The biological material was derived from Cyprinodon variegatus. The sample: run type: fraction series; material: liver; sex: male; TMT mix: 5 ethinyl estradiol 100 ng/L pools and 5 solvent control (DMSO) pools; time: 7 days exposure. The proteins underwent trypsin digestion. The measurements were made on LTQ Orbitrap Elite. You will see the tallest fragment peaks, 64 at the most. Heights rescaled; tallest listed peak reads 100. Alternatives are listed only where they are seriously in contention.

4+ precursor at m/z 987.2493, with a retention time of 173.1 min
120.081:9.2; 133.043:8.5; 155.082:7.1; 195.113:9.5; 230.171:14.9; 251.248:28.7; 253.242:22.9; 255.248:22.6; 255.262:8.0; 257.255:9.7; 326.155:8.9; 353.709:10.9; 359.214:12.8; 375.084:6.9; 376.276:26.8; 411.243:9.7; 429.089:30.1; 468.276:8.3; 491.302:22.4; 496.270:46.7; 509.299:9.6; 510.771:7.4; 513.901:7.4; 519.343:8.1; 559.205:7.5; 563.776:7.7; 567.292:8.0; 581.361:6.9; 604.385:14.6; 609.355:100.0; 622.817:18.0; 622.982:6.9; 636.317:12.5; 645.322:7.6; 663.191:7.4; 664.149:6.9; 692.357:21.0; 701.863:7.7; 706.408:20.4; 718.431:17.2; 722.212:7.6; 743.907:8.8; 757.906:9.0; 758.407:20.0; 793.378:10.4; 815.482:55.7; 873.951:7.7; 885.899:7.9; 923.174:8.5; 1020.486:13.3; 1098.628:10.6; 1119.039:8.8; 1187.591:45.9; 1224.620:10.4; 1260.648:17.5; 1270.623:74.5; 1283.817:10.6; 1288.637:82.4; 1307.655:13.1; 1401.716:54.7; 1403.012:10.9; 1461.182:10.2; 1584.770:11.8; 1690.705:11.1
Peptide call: [+229.1629]-EHLPPPGDDTLILMC[+57.0215]GPPPMIQFAC[+57.0215]NPNLDK[+229.1629]
Reliability: 0.90
Also possible: none close
Formula: C169[13C]8H279N41[15N]2O50S4
Calculated mass: 3944.9703 Da
Precursor mass error: -0.6 ppm
Explained intensity: 64%
Bonds covered: 14 of 30
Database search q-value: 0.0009
Neutral mass: 3944.968 Da
Order taken from the database: P5-D9, L13-Q22, F23-N26
Annotation: 120.08 = immonium F, 133.04 = immonium C(cam), 155.08 = int. PG, 195.11 = int. PP, 230.17 = whole tag, 326.16 = int. PPM, 353.71 = b4++, 359.21 = b1, 376.28 = y1, 468.28 = a2, 491.30 = y2, 496.27 = b2, 567.29 = int. PPMIQ, 581.36 = a3, 604.39 = y3, 609.36 = b3, 645.32 = y9-H2O++, 692.36 = b11-H2O++, 706.41 = b4, 718.43 = y4, 757.91 = b12++, 815.48 = y5, 1187.59 = b9, 1260.65 = a10, 1270.62 = b10-H2O, 1288.64 = b10, 1307.66 = y9, 1401.72 = b11